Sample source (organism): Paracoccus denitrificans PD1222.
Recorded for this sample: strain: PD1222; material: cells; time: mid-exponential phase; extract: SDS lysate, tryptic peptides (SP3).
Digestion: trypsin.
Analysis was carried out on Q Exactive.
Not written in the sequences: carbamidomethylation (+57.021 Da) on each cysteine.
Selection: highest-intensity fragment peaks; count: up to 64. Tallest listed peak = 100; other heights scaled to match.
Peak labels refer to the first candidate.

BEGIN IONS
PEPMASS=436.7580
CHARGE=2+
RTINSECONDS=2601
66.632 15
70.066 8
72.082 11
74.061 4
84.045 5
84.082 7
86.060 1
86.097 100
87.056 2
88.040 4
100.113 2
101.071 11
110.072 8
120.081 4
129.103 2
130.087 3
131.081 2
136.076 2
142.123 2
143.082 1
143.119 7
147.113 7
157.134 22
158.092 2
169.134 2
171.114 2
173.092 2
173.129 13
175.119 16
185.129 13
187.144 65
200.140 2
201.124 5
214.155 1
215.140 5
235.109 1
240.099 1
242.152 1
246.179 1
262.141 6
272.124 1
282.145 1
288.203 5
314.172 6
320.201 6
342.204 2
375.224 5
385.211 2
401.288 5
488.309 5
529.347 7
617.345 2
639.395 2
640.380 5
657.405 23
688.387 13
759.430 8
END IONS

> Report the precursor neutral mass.
Result 871.501 Da; calc: (m/z − 1.00728) × 2.

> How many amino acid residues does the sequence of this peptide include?
8 residues.

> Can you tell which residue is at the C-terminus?
Lysine, written K.

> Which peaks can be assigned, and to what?
imm. L/I at 86.097; a2 at 157.134; b2 at 185.129; y6 at 688.387; y7 at 759.430; imm. K-NH3 at 84.082; y1 at 147.113; y2 at 262.141; AEL internal at 314.172; y4 at 488.309; y3 at 375.224; imm. E-H2O at 84.045; imm. D at 88.040; y1-NH3 at 130.087; LLD internal at 342.204; y5 at 617.345; y1-H2O at 129.103; b4 at 385.211; AAE internal at 272.124

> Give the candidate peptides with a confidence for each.
LAAELLDK
Confidence: 0.99

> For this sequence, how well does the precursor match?
The m/z calculates to 436.7580, so the error is 0.0 ppm.

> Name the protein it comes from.
Uncharacterized protein (Pden_1301, A1B1L2), residues 216 to 223.

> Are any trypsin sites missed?
There are none.